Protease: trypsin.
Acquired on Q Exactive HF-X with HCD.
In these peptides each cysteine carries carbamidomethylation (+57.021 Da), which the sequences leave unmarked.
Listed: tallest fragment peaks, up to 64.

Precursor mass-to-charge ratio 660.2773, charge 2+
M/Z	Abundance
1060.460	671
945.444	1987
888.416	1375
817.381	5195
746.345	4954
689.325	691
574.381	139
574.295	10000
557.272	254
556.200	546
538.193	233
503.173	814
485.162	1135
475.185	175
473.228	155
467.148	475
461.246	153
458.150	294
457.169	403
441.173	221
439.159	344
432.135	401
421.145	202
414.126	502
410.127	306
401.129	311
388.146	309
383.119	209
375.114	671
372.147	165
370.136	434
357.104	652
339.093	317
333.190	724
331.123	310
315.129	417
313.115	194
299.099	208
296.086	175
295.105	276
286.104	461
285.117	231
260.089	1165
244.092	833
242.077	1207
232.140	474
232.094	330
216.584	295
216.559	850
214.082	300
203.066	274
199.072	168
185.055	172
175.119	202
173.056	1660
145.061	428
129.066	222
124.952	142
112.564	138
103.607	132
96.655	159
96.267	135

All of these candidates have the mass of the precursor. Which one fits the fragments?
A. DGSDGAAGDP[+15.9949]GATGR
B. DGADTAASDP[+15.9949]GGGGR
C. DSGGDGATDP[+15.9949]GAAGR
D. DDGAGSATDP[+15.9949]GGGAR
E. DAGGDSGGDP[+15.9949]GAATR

Option A: DGSDGAAGDP[+15.9949]GATGR. b and y ions matched: 17 for A, 4 for B, 7 for C, 4 for D and 4 for E.

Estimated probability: 0.90
Ion assignments: y1 (175.119), y2 (232.140), y3 (333.190), y5 (461.246), y6 (574.295), y7 (689.325), y8 (746.345), y9 (817.381), y10 (888.416), y11 (945.444), y11^2 (473.228), y12 (1060.460), b2 (173.056), b3 (260.089), b4 (375.114), b5 (432.135), b6 (503.173), y6-NH3 (557.272), b3-H2O (242.077), b4-H2O (357.104), b5-H2O (414.126), b6-H2O (485.162), b7-H2O (556.200), a2 (145.061), a3 (232.094), internal GA (129.066), internal SD-H2O (185.055), internal SD (203.066), internal DGA (244.092), internal GDP[+15.9949] (286.104), internal DGAA (315.129), internal SDGA (331.123)